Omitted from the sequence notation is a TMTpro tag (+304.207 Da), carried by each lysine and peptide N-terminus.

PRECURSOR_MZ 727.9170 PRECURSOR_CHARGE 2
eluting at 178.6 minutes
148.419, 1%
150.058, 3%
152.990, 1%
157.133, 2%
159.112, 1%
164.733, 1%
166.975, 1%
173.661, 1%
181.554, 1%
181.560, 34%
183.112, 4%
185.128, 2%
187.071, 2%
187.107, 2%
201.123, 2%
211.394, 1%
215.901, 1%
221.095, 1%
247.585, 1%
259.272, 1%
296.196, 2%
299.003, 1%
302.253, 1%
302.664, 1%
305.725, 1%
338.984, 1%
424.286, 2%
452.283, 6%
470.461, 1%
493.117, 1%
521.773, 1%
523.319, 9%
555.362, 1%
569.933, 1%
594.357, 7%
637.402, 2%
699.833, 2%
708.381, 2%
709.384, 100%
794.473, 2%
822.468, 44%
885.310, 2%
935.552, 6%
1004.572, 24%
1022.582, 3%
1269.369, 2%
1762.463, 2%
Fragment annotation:
- 150.058: y(1)+
- 157.133: int LA-CO
- 159.112: int SV-CO
- 183.112: int IS-H2O
- 185.128: int LA
- 187.071: int AD
- 187.107: int SV
- 201.123: int IS
- 221.095: y(2)+
- 424.286: a(1)+
- 452.283: b(1)+
- 523.319: b(2)+
- 594.357: b(3)+
- 709.384: b(4)+
- 794.473: a(5)+
- 822.468: b(5)+
- 935.552: b(6)+
- 1004.572: b(7)-H2O+
- 1022.582: b(7)+
Peptide matches:
  FAADIISVLAM, probability 0.99
PTMs: only the fixed ones
Chemical formula: C61[13C]7H112N12[15N]2O18S
Precursor error: +1.3 ppm
Bond coverage: 9 of 10
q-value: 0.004
Protein: 26S proteasome non-ATPase regulatory subunit 2 (PSMD2, Q13200)
Location: 121-131
Taxon: Homo sapiens

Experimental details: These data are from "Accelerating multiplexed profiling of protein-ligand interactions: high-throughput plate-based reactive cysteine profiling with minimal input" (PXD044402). Source organism: Homo sapiens. Recorded for this sample: strain: HEK293T; material: cell lysate; extract: DBIA-labelled cysteine peptides, streptavidin enrichment. The protein sample was treated with trypsin for digestion. Data were collected with HCD fragmentation on Orbitrap Eclipse.